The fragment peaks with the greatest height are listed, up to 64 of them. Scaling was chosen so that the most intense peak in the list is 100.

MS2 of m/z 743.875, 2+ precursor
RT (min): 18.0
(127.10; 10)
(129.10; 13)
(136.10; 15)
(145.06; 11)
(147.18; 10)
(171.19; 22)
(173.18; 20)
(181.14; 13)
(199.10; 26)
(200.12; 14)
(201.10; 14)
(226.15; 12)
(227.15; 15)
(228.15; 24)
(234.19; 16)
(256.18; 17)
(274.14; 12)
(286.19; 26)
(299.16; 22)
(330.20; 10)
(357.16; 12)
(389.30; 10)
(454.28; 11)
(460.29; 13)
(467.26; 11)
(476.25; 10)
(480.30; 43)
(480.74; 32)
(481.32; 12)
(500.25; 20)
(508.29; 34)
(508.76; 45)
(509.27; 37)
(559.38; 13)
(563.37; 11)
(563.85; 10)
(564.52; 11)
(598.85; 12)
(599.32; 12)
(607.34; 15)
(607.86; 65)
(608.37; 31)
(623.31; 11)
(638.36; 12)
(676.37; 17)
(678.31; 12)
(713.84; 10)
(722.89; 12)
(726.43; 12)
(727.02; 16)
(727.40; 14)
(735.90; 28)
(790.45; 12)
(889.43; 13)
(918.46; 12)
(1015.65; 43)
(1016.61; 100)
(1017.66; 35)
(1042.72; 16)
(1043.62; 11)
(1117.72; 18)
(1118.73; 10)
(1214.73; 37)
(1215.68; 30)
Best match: GSEPTPQNLSELSK - 99%
Chemical formula: C62H103N17O25
Calculated monoisotopic mass: 1485.7311 Da
Matched intensity: 22%
Bond coverage: 10 of 13
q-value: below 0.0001
Source protein: Phosphoglucosamine mutase (Nmar_0224, A9A2Z2)
Taxon: Nitrosopumilus maritimus
Precursor neutral mass: 1485.735 Da
Order not fixed by the main ion series: G1-S2, P4-T5, E11-L12
Marked peaks:
- b2-18, 127.10
- y1-18, 129.10
- b2, 145.06
- y1, 147.18
- y2, 234.19
- b3-18, 256.18
- b3, 274.14
- y3-17, 330.20
- b5-18, 454.28
- y4, 476.25
- y9(2+), 508.76
- y5, 563.37
- y11(2+), 607.34
- y6, 676.37
- y7, 790.45
- y8, 918.46
- y9, 1015.65

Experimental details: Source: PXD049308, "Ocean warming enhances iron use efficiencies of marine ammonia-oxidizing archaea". The specimen is from Nitrosopumilus maritimus SCM1. Conditions of this sample: strain: SCM1; material: whole cells; medium: trace metal clean medium with 1 mM ammonia. Enzymatic digestion was performed using trypsin. Acquisition instrument: Orbitrap Fusion. Low-resolution MS/MS; allow 0.5 m/z on fragment masses.